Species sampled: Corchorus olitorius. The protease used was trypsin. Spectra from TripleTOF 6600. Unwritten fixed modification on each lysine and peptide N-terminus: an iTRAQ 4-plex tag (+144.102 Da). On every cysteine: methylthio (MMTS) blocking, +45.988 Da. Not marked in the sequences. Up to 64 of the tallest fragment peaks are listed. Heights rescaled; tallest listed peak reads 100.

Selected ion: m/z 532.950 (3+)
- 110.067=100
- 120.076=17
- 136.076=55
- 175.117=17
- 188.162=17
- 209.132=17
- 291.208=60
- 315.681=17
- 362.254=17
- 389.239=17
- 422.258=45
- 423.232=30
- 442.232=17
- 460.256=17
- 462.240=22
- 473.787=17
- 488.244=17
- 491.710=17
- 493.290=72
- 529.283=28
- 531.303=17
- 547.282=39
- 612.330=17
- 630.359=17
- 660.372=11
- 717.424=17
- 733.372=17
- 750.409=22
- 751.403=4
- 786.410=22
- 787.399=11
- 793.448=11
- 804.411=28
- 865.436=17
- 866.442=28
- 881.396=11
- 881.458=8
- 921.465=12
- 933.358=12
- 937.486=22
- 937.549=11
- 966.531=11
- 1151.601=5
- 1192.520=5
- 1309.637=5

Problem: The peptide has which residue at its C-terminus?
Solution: K = lysine.

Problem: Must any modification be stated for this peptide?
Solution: No modification to report.

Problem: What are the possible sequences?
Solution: DSISIGSYHAMK (prob. 99%)

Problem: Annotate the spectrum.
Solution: 422.258 [y2], 493.290 [y3], 630.359 [y4], 315.681 [y4^2], 937.486 [y7], 460.256 [b3], 547.282 [b4], 660.372 [b5], 804.411 [b7], 529.283 [b4-H2O], 786.410 [b7-H2O], 136.076 [Y immonium]